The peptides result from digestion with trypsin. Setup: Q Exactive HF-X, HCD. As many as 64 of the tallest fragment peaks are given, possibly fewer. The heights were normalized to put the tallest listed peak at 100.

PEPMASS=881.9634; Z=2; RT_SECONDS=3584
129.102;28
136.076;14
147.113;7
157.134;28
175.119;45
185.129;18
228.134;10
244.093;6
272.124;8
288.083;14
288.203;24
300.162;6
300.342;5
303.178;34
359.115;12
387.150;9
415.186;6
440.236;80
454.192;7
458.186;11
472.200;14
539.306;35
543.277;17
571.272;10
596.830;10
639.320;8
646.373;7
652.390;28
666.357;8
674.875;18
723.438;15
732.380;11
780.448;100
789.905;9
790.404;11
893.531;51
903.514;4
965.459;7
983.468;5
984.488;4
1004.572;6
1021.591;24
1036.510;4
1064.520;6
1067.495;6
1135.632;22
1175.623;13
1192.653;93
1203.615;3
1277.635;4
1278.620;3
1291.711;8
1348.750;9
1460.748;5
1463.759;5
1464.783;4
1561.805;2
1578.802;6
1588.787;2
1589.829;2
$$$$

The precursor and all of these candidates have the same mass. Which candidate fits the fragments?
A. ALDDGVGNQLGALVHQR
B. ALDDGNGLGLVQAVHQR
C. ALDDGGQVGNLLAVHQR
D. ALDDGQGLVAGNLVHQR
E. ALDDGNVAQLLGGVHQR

Final answer: A, ALDDGVGNQLGALVHQR.

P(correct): 0.99
Peak assignments: a2+ (157.134), y1+ (175.119), b2+ (185.129), internal DGV (272.124), internal DDG (288.083), y2+ (303.178), internal DDGV (387.150), b4+ (415.186), y3+ (440.236), b5-H2O+ (454.192), b5+ (472.200), y4+ (539.306), a6+ (543.277), b6+ (571.272), y11++ (596.830), y12++ (646.373), y5+ (652.390), y13-NH3++ (666.357), y13++ (674.875), y7+ (780.448), y15++ (789.905), y15++ isotope (790.404), y8+ (893.531), b10-H2O+ (965.459), b10+ (983.468), y9-NH3+ (1004.572), y9+ (1021.591), y10+ (1135.632), y11-NH3+ (1175.623), y11+ (1192.653), y12+ (1291.711), y13+ (1348.750), b15+ (1460.748), y14+ (1463.759), y15+ (1578.802)